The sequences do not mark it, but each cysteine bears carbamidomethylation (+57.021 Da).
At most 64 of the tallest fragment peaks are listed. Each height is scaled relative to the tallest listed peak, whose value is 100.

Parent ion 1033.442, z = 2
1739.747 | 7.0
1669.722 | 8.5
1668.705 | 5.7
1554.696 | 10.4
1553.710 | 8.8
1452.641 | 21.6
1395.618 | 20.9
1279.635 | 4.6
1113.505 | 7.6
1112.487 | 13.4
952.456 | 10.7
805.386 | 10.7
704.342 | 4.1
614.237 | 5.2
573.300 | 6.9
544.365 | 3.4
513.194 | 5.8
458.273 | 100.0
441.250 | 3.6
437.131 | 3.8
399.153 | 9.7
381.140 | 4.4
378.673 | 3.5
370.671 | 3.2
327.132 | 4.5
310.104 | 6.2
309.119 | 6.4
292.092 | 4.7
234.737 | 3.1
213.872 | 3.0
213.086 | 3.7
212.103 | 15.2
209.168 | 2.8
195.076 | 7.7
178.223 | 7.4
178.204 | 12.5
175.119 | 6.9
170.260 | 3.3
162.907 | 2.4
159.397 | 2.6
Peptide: NPDADTGPWCFTMDPSVR (99%)
PTMs: only the fixed ones | Calculated monoisotopic mass: 2064.8670 Da | Backbone bonds with an ion: 13 of 17 | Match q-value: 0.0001 | From protein: Apolipoprotein(a) (LPA, P14417) | Organism: Macaca mulatta | Order taken from the database: N1-P2, P8-W9, P15-V17
What each peak is:
458.273  y4
1452.641  y12
1395.618  y11
212.103  b2
1112.487  y9
805.386  y7
952.456  y8
399.153  int. PDAD
1669.722  y14 isotope
195.076  b2-NH3
1739.747  y15
175.119  y1
573.300  y5
309.119  b3-H2O
310.104  b3-NH3
513.194  b5
1668.705  y14
614.237  b6
327.132  b3
381.140  b4-NH3
704.342  y6
213.086  int. PD
441.250  y4-NH3

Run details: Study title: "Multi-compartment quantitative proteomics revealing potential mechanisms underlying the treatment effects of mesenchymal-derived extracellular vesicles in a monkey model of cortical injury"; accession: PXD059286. In terms of species, the sample is from Macaca mulatta. Recorded for this sample: material: depleted plasma; health: cortical injury of primary motor cortex; time: 14 days after injury (before second infusion). Proteins were cut into peptides with trypsin. These are HCD spectra acquired on Orbitrap Fusion Lumos.